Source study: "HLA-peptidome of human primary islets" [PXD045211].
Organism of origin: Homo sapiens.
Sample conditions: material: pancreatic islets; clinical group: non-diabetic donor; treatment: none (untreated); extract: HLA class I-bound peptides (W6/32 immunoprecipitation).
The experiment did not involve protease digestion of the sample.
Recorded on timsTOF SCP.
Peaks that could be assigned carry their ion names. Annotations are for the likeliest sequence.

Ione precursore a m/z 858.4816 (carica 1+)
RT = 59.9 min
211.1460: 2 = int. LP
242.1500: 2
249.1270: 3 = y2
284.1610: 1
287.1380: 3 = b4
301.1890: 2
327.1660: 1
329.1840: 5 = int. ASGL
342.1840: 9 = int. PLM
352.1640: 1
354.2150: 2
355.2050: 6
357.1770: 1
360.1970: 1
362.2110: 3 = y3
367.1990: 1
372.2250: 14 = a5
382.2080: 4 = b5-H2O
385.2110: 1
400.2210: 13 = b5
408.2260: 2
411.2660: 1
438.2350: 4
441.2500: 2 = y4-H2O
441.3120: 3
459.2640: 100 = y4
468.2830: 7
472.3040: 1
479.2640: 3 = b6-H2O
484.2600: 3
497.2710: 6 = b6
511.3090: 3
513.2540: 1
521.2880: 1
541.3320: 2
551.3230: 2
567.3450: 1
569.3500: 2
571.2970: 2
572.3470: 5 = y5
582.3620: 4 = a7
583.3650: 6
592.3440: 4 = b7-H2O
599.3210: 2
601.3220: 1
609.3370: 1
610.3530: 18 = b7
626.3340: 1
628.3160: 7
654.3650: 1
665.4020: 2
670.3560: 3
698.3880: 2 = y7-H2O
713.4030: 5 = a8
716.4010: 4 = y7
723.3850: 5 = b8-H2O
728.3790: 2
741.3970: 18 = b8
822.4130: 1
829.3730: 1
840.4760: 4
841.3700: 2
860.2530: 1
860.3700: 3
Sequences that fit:
1. AASGLPLMV, probability 99%
Calculated mass: 857.4681 Da
Precursor mass error: +7.3 ppm
Bond coverage: 6 of 8
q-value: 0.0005
Protein match: Thioredoxin domain-containing protein 12 (TXNDC12, O95881)
Location: 51-59
Protein's organism: Homo sapiens
Neutral mass: 857.474 Da
Order taken from the database: S3-G4